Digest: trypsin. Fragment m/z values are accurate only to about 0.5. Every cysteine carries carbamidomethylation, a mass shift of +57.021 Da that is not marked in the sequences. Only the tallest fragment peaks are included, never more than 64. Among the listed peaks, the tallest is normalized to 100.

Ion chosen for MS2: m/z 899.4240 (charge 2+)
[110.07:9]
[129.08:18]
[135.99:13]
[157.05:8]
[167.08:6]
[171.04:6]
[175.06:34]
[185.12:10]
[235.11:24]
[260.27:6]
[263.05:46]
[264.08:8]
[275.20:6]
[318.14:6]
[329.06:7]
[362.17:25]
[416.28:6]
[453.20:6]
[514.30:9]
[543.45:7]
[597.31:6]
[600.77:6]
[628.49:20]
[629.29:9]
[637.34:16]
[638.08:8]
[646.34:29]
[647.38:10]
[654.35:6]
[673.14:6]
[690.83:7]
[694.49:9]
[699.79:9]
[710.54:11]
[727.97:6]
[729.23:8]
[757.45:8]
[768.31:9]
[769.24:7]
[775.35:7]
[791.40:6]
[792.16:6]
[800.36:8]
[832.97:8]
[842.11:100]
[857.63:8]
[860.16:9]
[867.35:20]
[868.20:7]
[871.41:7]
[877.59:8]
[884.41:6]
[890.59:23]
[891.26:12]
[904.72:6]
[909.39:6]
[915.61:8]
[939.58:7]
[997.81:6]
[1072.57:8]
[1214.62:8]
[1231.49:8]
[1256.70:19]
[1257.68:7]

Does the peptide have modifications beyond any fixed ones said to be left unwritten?
No, none.

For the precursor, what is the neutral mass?
Mass (neutral) 1796.833 Da, computed as (m/z − 1.00728) × 2.

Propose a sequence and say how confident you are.
DFVYPSSAREPSASER
Match confidence: 99%

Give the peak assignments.
Imm-Y (135.99); y(1)-H2O (157.05); y(1) (175.06); a(2) (235.11); b(2) (263.05); b(3) (362.17); y(12)-H2O^2 (628.49); y(12)^2 (637.34); y(6) (646.34); y(6) isotope (647.38); a(7) or y(14)^2 (768.31); y(7) (775.35); y(15)^2 (842.11); b(8) (867.35); b(8) isotope (868.20); p-H2O^2 (890.59); b(11)-H2O (1231.49)

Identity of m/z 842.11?
That peak, m/z 842.11, is y(15)^2: the last 15 residues (FVYPSSAREPSASER), charge 2+.

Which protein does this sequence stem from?
Vinexin (Sorbs3, Q9R1Z8), residues 419 to 434.

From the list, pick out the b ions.
b2, b3 and b8.

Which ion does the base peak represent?
Peak m/z 842.11 -> y(15)^2: the last 15 residues (FVYPSSAREPSASER), charge 2+.